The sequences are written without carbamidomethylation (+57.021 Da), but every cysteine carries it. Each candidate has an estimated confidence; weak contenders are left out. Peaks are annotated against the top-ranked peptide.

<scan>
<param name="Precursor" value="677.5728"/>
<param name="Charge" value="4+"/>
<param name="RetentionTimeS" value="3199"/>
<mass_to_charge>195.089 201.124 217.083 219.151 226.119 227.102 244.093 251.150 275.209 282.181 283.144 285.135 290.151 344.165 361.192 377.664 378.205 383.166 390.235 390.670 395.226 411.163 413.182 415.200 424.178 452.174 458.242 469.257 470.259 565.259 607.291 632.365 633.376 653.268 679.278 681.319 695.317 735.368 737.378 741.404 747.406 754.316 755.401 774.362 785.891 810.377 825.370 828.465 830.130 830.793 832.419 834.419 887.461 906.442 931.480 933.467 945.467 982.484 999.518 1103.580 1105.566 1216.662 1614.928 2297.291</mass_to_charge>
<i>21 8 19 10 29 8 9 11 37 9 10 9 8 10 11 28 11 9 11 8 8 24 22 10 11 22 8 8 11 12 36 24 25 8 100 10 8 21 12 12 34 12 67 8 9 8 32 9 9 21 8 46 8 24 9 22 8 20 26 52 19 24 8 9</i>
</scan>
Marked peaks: 275.21 y2 +KK, 390.24 y3 +D, 632.37 y5 +LE, 933.47 y7 +WD, 1103.58 y9 +GL, 1216.66 y10 +I, 785.89 y13^2 +CGH, 834.42 y14^2 +P, 906.44 y16^2 +GS, 217.08 b2 +TD, 411.16 b4 +GH, 607.29 b6 +PV, 754.32 b7 +M[Oxidation], 377.66 b7^2, 825.37 b8 +A, 413.18 b8^2, 383.17 a4, 344.17 int PVM[Oxidation], 415.20 int LWD, 452.17 int PCGH, 565.26 int PCGHI
Assignment: TDGHPVM[Oxidation]AAGSPCGHIGLWDLEDKK
Reliability: firm
Modified residues: oxidation on M7; Formula: C116H179N33O38S2; Monoisotopic mass: 2706.2530 Da; Protein match: WD repeat-containing protein 36 (WDR36, Q8NI36); Protein positions: 243-267; Taxon: Homo sapiens; Observed mass: 2706.262 Da; Residues the ladder does not order: T1-D2, G3-H4, P5-V6, G10-S11, C13-H15, G17-L18, W19-D20, L21-E22

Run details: Sample: Homo sapiens. Experimental condition: material: cultured colon cancer cells; method: Q Exactive LC-MS/MS. Proteolysis was carried out with trypsin. Method used for fragmentation: HCD.